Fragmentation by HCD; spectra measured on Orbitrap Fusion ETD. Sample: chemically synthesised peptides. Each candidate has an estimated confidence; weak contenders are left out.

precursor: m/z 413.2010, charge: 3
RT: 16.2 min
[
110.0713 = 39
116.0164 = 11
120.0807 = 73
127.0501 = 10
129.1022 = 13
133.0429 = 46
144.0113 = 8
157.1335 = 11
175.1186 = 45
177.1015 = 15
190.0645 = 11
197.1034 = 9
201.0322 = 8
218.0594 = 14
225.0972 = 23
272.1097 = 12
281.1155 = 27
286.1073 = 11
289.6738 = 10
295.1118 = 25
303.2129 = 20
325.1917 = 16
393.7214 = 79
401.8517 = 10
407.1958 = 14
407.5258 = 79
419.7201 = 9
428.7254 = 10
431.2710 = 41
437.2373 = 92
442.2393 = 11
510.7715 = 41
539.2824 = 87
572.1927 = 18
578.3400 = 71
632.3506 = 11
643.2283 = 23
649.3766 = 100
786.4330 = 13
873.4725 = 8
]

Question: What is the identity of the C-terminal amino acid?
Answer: R, that is, arginine.

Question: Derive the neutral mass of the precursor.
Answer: Computed: 1236.581 Da. Method: (m/z − 1.00728) × 3.

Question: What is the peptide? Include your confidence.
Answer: C[Carbamidomethyl]GFSHAFQKR
How sure: secure, 99%
Other contenders: none

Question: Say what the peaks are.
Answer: 110.0713 immonium H; 120.0807 immonium F; 133.0429 a1; 175.1186 y1; 190.0645 a2; 197.1034 int SH-CO; 218.0594 b2; 225.0972 int SH; 286.1073 b5-H2O++; 289.6738 y4++; 295.1118 b5++; 303.2129 y2; 325.1917 y5++; 393.7214 y6++; 407.1958 prec-H2O+++; 407.5258 prec-NH3+++; 428.7254 y7-NH3++; 431.2710 y3; 437.2373 y7++; 510.7715 y8++; 539.2824 y9++; 578.3400 y4; 632.3506 y5-NH3; 649.3766 y5; 786.4330 y6; 873.4725 y7

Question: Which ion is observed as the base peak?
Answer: That peak, m/z 649.3766, is y5: the last 5 residues (AFQKR), charge 1+.